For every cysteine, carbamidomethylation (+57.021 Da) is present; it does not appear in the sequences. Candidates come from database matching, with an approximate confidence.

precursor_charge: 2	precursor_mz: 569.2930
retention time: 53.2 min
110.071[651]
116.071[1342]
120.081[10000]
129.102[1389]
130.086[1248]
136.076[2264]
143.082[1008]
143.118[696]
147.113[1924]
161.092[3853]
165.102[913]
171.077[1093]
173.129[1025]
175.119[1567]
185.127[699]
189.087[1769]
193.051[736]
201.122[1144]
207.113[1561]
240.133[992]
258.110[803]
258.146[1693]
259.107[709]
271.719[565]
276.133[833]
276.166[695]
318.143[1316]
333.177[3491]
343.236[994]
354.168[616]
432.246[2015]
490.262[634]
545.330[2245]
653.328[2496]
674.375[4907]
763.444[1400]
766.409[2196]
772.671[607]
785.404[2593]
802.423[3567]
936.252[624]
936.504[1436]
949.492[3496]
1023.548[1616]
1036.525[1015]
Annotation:
y1	147.113
y3	333.177
y4	432.246
y5	545.330
y6	674.375
y7	802.423
y8	949.492
y9	1036.525
b2	189.087
y1-H2O	129.102
y1-NH3	130.086
y2-H2O	258.146
y7-NH3	785.404
b2-H2O	171.077
b3-H2O	318.143
a2	161.092
int QE	258.110
int FQ	276.133
imm F	120.081
Ranking:
1. TSFQELVGEK 0.99
PTMs: none; Elemental formula: C50H80N12O18; Monoisotopic mass: 1136.5714 Da; Error: +0.1 ppm; Intensity explained: 63%; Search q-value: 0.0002; From protein: Prostaglandin G/H synthase 1 (PTGS1, P23219); Location: 475-484; Species: Homo sapiens; Observed mass: 1136.571 Da; Residues the ladder does not order: G8-E9

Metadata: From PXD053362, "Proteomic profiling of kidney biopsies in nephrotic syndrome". Sample organism: Homo sapiens. Kidney biopsies from children and adults with idiopathic nephrotic syndrome, classified as minimal change disease or focal segmental glomerulosclerosis across three age groups, were laser-microdissected into glomeruli and tubulointerstitium and analysed by label-free proteomics. The aim was to find proteomic patterns related to histological pattern and age. Sample conditions: material: laser-microdissected kidney biopsy tissue (FFPE); clinical group: idiopathic nephrotic syndrome. Proteins were cut into peptides with trypsin. Peptides were fragmented with HCD and the spectra were recorded on Orbitrap Exploris 480.